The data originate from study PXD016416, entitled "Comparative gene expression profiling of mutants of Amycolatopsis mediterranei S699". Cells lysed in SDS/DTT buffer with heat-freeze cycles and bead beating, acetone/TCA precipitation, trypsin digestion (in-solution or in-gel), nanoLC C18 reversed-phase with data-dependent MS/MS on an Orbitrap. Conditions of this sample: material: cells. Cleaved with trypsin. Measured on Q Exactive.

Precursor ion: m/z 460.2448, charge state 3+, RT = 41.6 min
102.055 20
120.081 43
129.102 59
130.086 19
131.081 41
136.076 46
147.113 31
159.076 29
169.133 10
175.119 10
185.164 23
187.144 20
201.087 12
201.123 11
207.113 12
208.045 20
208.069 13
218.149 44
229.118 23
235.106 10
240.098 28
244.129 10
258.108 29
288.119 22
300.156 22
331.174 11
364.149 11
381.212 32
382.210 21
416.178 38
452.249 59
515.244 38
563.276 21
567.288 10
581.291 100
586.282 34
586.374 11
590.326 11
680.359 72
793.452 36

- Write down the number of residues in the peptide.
  A total of 13 residues.

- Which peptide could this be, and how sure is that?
  SAEQVALVEAYAK
Estimated probability: 99%
Competing matches: none

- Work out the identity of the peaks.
  y_1 +K	147.113
y_2 +A	218.149
y_3 +Y	381.212
y_4 +A	452.249
y_5 +E	581.291
y_6 +V	680.359
b_2 +SA	159.076
b_3 +E	288.119
b_4 +Q	416.178
b_5 +V	515.244
b_6 +A	586.282
y_1-H2O	129.102
y_1-NH3	130.086
y_2-NH3	201.123
y_5-H2O	563.276
a_2	131.081
int AE	201.087
int AY-CO	207.113
int VE	229.118
int AY	235.106
int EQ-H2O	240.098
int EQ	258.108
int VEA	300.156
int EAY	364.149
imm. E	102.055
imm. Y	136.076

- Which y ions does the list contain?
  y1, y2, y3, y4, y5 and y6.